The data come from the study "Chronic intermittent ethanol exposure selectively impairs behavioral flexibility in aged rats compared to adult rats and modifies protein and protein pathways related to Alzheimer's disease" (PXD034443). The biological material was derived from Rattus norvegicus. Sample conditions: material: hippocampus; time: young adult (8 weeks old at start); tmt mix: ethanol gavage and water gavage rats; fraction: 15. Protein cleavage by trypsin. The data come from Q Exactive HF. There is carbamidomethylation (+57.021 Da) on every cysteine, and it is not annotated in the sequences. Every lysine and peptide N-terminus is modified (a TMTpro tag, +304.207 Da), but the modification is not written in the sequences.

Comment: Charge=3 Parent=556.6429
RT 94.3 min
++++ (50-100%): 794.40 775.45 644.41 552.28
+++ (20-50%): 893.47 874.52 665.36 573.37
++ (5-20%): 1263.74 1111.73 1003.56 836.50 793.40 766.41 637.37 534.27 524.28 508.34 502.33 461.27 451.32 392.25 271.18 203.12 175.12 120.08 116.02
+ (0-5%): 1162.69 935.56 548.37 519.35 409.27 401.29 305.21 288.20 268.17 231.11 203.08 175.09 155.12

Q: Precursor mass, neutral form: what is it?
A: The calculation (m/z − 1.00728) × 3 returns 1666.907 Da.

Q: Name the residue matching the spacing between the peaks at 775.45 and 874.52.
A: Gap: 99.07 | Match: valine (V) | Residue mass: 99.07

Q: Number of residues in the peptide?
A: 12 amino acid residues.

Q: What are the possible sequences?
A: {"SCLEVMAATLLR": "99%"}

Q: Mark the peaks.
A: int(MA-CO) at 175.09; y1 at 175.12; int(MA) at 203.08; y2-NH3 at 271.18; y2 at 288.20; intact tag at 305.21; b1 at 392.25; y3 at 401.29; y4 at 502.33; a2 at 524.28; b2-H2O at 534.27; b2 at 552.28; y5 at 573.37; a3 at 637.37; y6 at 644.41; b3 at 665.36; a4 at 766.41; y7 at 775.45; b4 at 794.40; y8 at 874.52; b5 at 893.47; y9 at 1003.56

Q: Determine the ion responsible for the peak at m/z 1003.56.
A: That's y9 at m/z 1003.56, in other words the last 9 residues (EVMAATLLR), charge 1+.

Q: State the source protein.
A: Aminopeptidase B (Rnpep, O09175), residues 84 to 95.

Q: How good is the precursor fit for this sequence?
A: The calculated value is m/z 556.6430, and the resulting error is -0.1 ppm.

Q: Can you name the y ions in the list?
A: y1, y2, y3, y4, y5, y6, y7, y8 and y9.